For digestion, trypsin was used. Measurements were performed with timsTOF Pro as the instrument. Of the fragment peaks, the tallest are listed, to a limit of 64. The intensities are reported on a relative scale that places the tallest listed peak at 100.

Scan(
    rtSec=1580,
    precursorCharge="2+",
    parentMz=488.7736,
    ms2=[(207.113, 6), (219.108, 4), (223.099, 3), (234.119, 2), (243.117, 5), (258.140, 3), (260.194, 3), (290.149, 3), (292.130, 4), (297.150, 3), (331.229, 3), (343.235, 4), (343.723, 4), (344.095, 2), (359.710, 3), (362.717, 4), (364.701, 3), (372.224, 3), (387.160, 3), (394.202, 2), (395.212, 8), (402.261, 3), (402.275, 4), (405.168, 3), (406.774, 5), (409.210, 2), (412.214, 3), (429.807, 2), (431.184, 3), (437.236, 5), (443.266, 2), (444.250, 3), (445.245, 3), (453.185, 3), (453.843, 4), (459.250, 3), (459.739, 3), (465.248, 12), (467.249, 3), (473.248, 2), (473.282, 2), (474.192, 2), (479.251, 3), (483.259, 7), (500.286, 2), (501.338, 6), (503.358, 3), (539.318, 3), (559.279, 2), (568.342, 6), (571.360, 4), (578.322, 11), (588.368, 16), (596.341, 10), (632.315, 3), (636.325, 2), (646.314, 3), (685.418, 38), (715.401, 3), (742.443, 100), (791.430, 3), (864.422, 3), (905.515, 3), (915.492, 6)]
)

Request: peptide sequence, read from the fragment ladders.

The precursor, m/z 488.7736 with charge state 2+, has neutral mass 975.533 Da.

y ladder, starting at 19.018 for water plus a proton, read from the C-terminus:
y2 260.194: +241.176 = a gap (could be K + L/I, in either order)
y3 331.229: +71.035 = A
y4 402.275: +71.046 = A
y5 501.338: +99.063 = V
y6 588.368: +87.030 = S
y7 685.418: +97.050 = P
y8 742.443: +57.025 = G
y9 905.515: +163.072 = Y
Gap between the last y ion and the whole peptide (MH+): 71.02 = A

b series from the N-terminal end, starting value H+ (1.007):
b ion 292.130: +291.123 = a gap (could be Q + Y, in either order)
b ion 646.314: +354.184 = a gap, left open
Last b -> MH+ - H2O (whole peptide): 312.22 = possibly R + R

Putting the steps together: AYGPSVAA{241.176}. This is not a full sequence.

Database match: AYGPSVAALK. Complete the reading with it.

- LK: calculated 241.179, observed 241.176
The peptide's calculated mass is 975.539 Da.

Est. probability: 99%
Assignments: 742.44 [y8]; 685.42 [y7]; 588.37 [y6]; 501.34 [y5]; 207.11 [a2]; 402.28 [y4]; 292.13 [b3]; 362.72 [y8-18(2+)]; 444.25 [y9-18(2+)]; 539.32 [internal PSVAAL]; 331.23 [y3]; 260.19 [y2]; 905.52 [y9]; 646.31 [b7]